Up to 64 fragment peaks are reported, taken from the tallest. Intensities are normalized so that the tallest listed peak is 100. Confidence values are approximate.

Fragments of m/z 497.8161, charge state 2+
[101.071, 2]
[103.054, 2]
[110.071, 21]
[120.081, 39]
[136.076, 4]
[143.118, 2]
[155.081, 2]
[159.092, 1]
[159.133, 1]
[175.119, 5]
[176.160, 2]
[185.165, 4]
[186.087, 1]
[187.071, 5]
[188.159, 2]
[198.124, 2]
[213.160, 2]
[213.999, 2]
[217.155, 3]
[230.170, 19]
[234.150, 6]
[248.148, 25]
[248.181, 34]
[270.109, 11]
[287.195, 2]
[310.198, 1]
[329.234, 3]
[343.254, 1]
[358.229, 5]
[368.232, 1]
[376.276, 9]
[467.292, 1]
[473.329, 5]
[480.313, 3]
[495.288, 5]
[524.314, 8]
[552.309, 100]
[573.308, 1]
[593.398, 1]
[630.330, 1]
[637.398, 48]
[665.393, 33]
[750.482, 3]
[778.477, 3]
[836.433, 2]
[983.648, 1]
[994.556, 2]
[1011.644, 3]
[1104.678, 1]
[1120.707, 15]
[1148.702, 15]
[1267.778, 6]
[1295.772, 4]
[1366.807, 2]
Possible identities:
#1 [+229.1629]-GAHGIIVV	very likely
Formula: C43[13C]4H80N11[15N]O11
Error: +0.2 ppm
Explained intensity: 53%
Order not fixed by the main ion series: none
Marked peaks: 552.309 [b4], 637.398 [y6], 665.393 [b5], 110.071 [immonium H], 230.170 [cleaved tag], 524.314 [a4], 495.288 [b3], 358.229 [b2], 185.165 [int. IV-28], 778.477 [b6], 217.155 [y2], 750.482 [a6], 213.160 [int. IV], 287.195 [b1], 467.292 [a3]

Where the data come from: Species of origin: Homo sapiens. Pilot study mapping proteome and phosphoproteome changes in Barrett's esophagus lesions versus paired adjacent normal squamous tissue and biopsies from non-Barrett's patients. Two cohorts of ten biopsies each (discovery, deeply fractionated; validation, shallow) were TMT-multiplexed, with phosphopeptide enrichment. Enzyme: trypsin. For these measurements the instrument was Q Exactive HF-X. Fragment peaks have been charge-reduced to 1+ wherever their charge could be determined.